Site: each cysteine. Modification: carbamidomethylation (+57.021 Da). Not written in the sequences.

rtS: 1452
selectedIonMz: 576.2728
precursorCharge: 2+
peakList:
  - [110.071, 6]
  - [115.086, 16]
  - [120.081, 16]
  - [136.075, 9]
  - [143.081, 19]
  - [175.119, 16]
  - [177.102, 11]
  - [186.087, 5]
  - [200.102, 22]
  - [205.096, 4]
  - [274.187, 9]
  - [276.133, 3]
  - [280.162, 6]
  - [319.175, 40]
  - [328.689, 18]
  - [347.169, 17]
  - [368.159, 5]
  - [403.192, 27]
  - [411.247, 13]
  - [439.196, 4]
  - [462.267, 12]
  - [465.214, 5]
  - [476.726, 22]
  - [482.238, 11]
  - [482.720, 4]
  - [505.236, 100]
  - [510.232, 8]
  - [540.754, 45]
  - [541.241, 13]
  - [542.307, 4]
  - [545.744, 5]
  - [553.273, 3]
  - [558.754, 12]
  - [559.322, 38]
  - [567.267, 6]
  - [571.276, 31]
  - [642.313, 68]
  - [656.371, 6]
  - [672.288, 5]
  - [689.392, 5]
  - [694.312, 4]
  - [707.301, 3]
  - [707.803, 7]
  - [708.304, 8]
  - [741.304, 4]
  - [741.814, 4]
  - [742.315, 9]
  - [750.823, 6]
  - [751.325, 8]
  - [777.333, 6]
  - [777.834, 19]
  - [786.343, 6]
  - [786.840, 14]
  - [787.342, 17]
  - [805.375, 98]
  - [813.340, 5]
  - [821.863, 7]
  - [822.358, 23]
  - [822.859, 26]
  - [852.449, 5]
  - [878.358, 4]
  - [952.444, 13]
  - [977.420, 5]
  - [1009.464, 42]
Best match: AAGFYACHVR
Reliability: firm
PTMs: only the fixed ones
Theoretical neutral mass: 1150.5342 Da
Cleavages seen: 9 of 9
Order taken from the database: none
Ions assigned: imm. H = 110.071 | a2 = 115.086 | imm. F = 120.081 | imm. Y = 136.075 | b2 = 143.081 | y1 = 175.119 | int(GF-28) = 177.102 | b3 = 200.102 | int(GF) = 205.096 | y2 = 274.187 | int(AGF) = 276.133 | a4 = 319.175 | b4 = 347.169 | int(GFY) = 368.159 | y6^2 = 403.192 | y3 = 411.247 | int(AGFY) = 439.196 | y7^2 = 476.726 | a5 = 482.238 | y8^2 = 505.236 | b5 = 510.232 | y9^2 = 540.754 | parent-18^2 = 567.267 | y4 = 571.276 | y5 = 642.313 | b7 = 741.304 | y6 = 805.375 | b8 = 878.358 | y7 = 952.444 | b9 = 977.420 | y8 = 1009.464

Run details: Sample details: run type: standard. Fragment ions were generated by HCD. The sample consists of synthetic peptides.